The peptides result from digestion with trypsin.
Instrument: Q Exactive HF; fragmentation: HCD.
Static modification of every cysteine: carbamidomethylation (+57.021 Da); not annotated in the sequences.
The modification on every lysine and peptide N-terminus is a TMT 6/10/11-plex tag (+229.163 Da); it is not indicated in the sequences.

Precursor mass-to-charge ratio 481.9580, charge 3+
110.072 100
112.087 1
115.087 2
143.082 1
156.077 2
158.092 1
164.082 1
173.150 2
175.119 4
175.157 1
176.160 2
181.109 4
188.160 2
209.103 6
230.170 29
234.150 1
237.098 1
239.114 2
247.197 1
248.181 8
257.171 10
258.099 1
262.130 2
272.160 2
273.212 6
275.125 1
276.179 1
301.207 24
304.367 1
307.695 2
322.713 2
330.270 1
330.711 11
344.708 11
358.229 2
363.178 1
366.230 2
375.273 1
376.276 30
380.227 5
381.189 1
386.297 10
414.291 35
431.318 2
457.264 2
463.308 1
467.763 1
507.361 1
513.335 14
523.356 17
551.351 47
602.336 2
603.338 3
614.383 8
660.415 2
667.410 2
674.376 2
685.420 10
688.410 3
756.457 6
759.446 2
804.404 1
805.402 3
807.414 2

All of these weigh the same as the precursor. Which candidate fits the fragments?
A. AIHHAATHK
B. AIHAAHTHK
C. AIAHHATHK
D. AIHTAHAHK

A - AIHHAATHK. Matches (b and y ions) = 15 for A, 9 for B, 10 for C and 7 for D.

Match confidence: 99%
Fragment matches:
- 110.072: immonium H
- 551.351: b3
- 414.291: b2
- 376.276: y1
- 230.170: cleaved tag
- 301.207: b1
- 523.356: a3
- 513.335: y2
- 344.708: b4++
- 257.171: y2++
- 685.420: y4
- 386.297: a2
- 614.383: y3
- 756.457: y5
- 273.212: a1
- 209.103: HA internal
- 380.227: b5++
- 181.109: HA-CO internal
- 688.410: b4
- 307.695: y3++
- 759.446: b5
- 115.087: AA-CO internal
- 660.415: a4
- 239.114: TH internal
- 667.410: y4-H2O
- 457.264: b7-H2O++
- 275.125: HH internal
- 381.189: HAAT internal
- 143.082: AA internal
- 276.179: b3++